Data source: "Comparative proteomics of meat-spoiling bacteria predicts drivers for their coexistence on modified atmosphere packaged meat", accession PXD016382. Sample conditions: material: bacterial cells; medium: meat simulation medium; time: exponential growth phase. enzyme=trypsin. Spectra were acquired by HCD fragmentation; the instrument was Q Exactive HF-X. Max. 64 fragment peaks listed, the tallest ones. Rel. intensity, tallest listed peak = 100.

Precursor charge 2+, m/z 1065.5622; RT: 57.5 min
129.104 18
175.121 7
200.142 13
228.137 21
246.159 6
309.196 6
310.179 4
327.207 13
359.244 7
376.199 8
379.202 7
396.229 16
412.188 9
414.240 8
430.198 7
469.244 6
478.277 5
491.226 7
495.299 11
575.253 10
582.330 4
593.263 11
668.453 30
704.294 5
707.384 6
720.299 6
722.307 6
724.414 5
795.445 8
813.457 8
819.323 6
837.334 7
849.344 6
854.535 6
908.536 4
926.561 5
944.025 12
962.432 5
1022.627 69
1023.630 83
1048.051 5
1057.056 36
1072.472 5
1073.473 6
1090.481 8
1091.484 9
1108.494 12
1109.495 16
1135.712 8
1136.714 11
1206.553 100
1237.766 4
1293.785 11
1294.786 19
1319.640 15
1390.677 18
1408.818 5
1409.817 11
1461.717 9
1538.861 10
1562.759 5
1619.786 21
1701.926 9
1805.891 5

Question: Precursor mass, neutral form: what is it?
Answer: With 1.00728 as the proton mass, (m/z − 1.00728) × 2 = 2129.110 Da.

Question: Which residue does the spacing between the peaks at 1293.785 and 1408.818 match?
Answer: The residue mass of aspartate (D) is 115.027, which matches the gap of 115.033.

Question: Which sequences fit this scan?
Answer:
  EN[+0.9840]GKYEDGTIPAWPVIIAR | highly likely

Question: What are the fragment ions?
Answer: 175.12 (y1), 246.16 (y2), 359.24 (y3), 412.19 (b4-18), 430.20 (b4), 575.25 (b5-18), 593.26 (b5), 668.45 (y6), 704.29 (b6-18), 722.31 (b6), 819.32 (b7-18), 837.33 (b7), 854.54 (y7), 1022.63 (y9), 1023.63 (y9 isotope), 1090.48 (b10-18), 1091.48 (b10-18 isotope), 1108.49 (b10), 1135.71 (y10), 1293.79 (y12), 1408.82 (y13)